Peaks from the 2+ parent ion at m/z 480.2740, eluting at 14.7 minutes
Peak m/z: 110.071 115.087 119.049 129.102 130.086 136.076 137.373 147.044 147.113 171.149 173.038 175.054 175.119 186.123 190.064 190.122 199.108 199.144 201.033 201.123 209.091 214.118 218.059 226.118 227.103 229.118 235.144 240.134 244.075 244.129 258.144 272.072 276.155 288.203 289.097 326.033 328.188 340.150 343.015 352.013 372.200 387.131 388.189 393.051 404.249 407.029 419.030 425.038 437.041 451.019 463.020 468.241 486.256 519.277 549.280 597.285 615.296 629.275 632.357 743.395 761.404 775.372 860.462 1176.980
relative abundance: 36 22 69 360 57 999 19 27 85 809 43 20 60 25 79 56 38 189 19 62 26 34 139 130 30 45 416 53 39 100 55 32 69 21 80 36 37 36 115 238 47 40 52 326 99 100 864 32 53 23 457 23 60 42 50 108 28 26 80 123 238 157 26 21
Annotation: y1 at 147.113; y2 at 276.155; y3 at 404.249; y4 at 519.277; y5 at 632.357; y6 at 761.404; b2 at 199.144; b3 at 328.188; y1-18 at 129.102; y1-17 at 130.086; y2-18 at 258.144; y6-18 at 743.395; y6-18^2 at 372.200; a2 at 171.149; internal-ELDK at 486.256
Interpretation: VVELDKEK
Confidence in the match: almost certain
Error: -0.1 ppm; Bond coverage: 6 of 7; From protein: S1 motif domain-containing protein (BG04_1262, A0A0B6AJK4); Protein positions: 152-159; Taxon: Priestia megaterium; Neutral mass: 958.533 Da

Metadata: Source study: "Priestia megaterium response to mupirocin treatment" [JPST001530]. Organism(s): Priestia megaterium NBRC 15308 = ATCC 14581. Protease used: trypsin. MS/MS acquired on Q Exactive.